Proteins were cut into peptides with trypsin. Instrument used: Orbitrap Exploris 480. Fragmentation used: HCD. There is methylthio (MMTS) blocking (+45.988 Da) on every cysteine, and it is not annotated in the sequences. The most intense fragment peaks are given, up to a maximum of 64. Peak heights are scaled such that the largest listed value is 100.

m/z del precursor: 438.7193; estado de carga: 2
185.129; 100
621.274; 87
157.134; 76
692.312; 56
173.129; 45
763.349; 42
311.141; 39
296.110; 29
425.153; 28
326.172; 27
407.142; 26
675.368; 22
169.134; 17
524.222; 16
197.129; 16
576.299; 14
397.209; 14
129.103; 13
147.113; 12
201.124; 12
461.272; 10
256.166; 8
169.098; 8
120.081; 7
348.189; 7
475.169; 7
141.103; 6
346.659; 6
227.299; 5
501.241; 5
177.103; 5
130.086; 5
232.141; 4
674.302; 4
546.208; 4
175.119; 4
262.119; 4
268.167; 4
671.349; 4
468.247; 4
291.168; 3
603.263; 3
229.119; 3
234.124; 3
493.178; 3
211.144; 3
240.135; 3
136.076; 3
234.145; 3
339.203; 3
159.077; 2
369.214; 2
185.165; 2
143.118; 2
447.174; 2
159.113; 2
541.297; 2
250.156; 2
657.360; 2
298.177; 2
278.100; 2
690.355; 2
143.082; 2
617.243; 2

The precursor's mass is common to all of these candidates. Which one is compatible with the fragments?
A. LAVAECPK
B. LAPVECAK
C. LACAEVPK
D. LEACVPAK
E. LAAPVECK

Answer: E

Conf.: very strong
Fragment matches:
147.11 → y1
296.11 → y2
425.15 → y3
524.22 → y4
621.27 → y5
311.14 → y5 2+
692.31 → y6
346.66 → y6 2+
763.35 → y7
185.13 → b2
256.17 → b3
129.10 → y1-H2O
130.09 → y1-NH3
278.10 → y2-H2O
407.14 → y3-H2O
603.26 → y5-H2O
674.30 → y6-H2O
157.13 → a2
141.10 → AP-CO internal
143.08 → AA internal
169.10 → AP internal
169.13 → PV-CO internal
197.13 → PV internal
201.12 → VE-CO internal
229.12 → VE internal
240.14 → AAP internal
268.17 → APV internal
326.17 → PVE internal
339.20 → AAPV internal
397.21 → APVE internal
475.17 → PVEC internal